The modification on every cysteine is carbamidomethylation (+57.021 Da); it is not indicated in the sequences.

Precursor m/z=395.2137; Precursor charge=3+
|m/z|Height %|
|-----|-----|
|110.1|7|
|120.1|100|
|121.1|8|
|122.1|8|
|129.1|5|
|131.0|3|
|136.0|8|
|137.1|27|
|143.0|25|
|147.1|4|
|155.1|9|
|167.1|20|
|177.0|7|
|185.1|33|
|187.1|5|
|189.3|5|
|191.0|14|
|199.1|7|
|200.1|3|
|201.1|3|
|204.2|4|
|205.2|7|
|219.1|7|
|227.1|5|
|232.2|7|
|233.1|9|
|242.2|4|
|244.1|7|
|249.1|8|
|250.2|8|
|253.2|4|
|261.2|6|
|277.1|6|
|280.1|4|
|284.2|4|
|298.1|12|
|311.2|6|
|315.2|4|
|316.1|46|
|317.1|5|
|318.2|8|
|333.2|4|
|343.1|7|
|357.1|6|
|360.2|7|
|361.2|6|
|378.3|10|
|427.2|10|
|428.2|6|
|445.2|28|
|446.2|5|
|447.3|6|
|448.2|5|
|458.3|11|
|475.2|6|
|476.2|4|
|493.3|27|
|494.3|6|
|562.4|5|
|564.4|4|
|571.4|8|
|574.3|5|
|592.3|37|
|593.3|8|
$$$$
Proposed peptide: K(+8.01)LQDVFEMR(+10.01)
Reliability: secure, 99%
Could also be: n/a
Mods: a heavy SILAC label on K1 and a heavy SILAC label on R9; Formula: C39[13C]12H84N8[15N]6O15S; Calculated mass: 1182.6186 Da; Precursor error: +0.6 ppm; Share of listed intensity explained: 52%; Bonds covered: 5 of 8
Interpreted peaks:
185.1,y1
316.1,y2
445.2,y3
378.3,b3
493.3,b4
167.1,y1-H2O
298.1,y2-H2O
427.2,y3-H2O
232.2,b2-H2O
233.1,b2-NH3
360.2,b3-H2O
592.3,y4 or b5
120.1,immonium F
446.2,y3+i
494.3,b4+i

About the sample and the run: The sample originates from Homo sapiens. Measured on Orbitrap Fusion. Low-resolution MS/MS; allow 0.5 m/z on fragment masses.